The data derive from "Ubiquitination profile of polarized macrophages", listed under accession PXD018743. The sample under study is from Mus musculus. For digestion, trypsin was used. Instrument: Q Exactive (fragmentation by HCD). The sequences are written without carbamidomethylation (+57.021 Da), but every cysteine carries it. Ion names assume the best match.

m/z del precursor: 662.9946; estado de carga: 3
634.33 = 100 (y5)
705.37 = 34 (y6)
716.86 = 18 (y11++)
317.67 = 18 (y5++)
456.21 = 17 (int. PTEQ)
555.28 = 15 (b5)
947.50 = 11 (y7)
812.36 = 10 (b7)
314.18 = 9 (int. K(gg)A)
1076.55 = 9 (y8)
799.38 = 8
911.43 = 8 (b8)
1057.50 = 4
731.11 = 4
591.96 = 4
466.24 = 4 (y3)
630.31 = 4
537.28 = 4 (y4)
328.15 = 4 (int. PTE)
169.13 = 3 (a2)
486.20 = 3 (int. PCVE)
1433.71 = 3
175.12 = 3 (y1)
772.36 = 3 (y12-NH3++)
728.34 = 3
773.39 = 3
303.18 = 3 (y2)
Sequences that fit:
#1 VPTEQPCVEK(gg)APAYQR | almost certain, 99%
Modifications: a diglycine remnant of ubiquitin on K10; Elemental formula: C85H135N25O28S; Theoretical neutral mass: 1985.9629 Da; Mass error: -0.5 ppm; Intensity explained: 89%; Backbone bonds with an ion: 10 of 15; Source protein: DNA replication factor Cdt1 (Cdt1, Q8R4E9); Location: 170-185; Protein's organism: Mus musculus; Precursor neutral mass: 1985.962 Da; Order taken from the database: V1-Q5, P6-C7